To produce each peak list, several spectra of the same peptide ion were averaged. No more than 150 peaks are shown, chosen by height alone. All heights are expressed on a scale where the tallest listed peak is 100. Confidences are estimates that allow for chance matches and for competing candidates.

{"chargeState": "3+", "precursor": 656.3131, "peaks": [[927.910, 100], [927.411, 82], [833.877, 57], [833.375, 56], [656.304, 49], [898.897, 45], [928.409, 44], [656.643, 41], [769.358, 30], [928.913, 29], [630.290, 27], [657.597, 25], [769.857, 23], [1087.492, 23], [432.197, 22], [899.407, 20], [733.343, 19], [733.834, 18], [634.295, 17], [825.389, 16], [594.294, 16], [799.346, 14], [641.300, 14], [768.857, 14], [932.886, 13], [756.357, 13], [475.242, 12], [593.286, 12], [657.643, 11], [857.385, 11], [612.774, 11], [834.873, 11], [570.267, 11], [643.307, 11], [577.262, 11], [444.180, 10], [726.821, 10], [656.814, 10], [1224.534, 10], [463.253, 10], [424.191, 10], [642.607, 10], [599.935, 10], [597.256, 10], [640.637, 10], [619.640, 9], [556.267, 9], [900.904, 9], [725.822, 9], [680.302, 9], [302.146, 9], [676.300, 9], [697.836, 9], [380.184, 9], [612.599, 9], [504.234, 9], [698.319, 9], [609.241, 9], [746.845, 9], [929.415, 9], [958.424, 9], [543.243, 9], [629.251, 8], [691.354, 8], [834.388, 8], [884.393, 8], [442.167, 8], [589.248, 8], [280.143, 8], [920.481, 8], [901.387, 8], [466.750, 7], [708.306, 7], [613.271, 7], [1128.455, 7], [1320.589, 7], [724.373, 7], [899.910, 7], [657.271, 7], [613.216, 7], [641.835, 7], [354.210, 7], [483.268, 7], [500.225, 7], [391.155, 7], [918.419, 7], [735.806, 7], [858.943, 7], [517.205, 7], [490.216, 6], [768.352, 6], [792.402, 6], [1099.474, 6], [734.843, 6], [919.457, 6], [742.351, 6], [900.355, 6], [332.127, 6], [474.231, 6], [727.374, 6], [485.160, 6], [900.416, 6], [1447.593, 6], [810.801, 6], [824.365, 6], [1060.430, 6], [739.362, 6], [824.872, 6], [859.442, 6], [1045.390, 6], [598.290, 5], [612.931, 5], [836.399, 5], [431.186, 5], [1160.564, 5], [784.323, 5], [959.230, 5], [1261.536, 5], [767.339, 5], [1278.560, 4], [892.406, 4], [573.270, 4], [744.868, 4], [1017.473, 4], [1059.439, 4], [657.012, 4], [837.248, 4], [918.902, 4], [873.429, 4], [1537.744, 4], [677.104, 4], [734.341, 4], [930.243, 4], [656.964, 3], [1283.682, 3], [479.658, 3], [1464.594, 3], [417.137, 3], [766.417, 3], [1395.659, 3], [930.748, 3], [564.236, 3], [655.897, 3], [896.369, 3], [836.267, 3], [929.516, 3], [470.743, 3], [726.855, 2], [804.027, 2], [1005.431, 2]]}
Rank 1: IGMEAAGIHETTYN(deam)SIMK (confidence 0.99)
Modified residues: deamidation on N14 | Matched intensity: 49% | Bonds covered: 13 of 17
What each peak is:
b3 302.146
internal MEA 332.127
internal IHE 380.184
b4 431.186
b6 573.270
y5 593.286
b12-H2O++ 597.256
y10++ 612.774
y10++ M+1 613.271
b7 630.290
prec+++ 656.304
prec+++ M+1 656.643
y12++ 697.836
y13++ 733.343
y13++ M+1 733.834
y13++ M+2 734.341
y13++ M+3 734.843
y6 756.357
y14++ 768.857
y15-H2O++ 824.365
y15-H2O++ M+1 824.872
y15++ 833.375
y15++ M+1 833.877
y15++ M+2 834.388
b16-H2O++ 836.399
y7 857.385
y16++ 898.897
y16++ M+1 899.407
y16++ M+2 899.910
y16++ M+3 900.416
y17-H2O++ 918.419
y17-NH3++ 918.902
y17++ 927.411
y17++ M+1 927.910
y17++ M+2 928.409
y17++ M+3 928.913
y8 958.424
y9 1087.492
y10 1224.534
y11-NH3 1320.589

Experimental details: Source species: Zea mays. The data were collected using CID fragmentation.